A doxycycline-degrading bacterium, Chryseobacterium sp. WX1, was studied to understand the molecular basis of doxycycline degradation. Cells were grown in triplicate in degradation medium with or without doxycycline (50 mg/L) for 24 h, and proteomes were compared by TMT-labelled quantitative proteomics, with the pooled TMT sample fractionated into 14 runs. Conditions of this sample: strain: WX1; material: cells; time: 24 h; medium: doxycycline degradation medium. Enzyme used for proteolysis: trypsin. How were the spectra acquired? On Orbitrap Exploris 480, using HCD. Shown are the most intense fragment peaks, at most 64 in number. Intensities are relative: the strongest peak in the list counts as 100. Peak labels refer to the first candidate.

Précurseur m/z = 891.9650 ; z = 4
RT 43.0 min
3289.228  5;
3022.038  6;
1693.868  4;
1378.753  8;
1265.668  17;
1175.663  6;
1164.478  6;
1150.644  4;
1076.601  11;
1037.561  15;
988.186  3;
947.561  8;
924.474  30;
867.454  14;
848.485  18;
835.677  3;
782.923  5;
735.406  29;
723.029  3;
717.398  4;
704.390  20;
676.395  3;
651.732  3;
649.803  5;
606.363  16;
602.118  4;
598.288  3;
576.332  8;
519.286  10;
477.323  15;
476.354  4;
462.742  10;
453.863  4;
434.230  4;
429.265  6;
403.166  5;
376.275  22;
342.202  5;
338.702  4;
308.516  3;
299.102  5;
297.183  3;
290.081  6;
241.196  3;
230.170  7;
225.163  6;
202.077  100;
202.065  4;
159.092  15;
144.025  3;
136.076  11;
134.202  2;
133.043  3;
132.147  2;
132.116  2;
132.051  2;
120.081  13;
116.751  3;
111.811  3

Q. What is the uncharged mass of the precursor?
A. Mass (neutral) 3563.831 Da, computed as (m/z − 1.00728) × 4.

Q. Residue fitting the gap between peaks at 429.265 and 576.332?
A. The separation is 147.067, consistent with phenylalanine (F) at residue mass 147.068.

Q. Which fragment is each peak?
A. [(120.081, "imm F"), (133.043, "imm C(cam)"), (136.076, "imm Y"), (159.092, "imm W"), (230.170, "cleaved tag"), (290.081, "int(C[+57.0215]E)"), (342.202, "int(LLD)"), (376.275, "y1"), (403.166, "int(C[+57.0215]EL)"), (429.265, "b2"), (477.323, "y2"), (576.332, "b3"), (606.363, "y3"), (676.395, "a4"), (704.390, "b4"), (717.398, "y4-18"), (735.406, "y4"), (848.485, "y5"), (867.454, "b5"), (924.474, "b6"), (947.561, "y6"), (1037.561, "b7"), (1076.601, "y7"), (1150.644, "b8"), (1175.663, "y8"), (1265.668, "b9"), (1378.753, "b10"), (1693.868, "b12")]

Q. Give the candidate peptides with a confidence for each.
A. [+229.1629]-AQFQYGLLDLWEFFC[+57.0215]ELVEVIEETK[+229.1629] (very strong)

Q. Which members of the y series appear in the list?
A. y1, y2, y3, y4, y5, y6, y7 and y8.

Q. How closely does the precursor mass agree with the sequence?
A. Error in ppm: +0.1 (calculated m/z 891.9649).

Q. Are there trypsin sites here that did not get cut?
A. Missed sites: 0.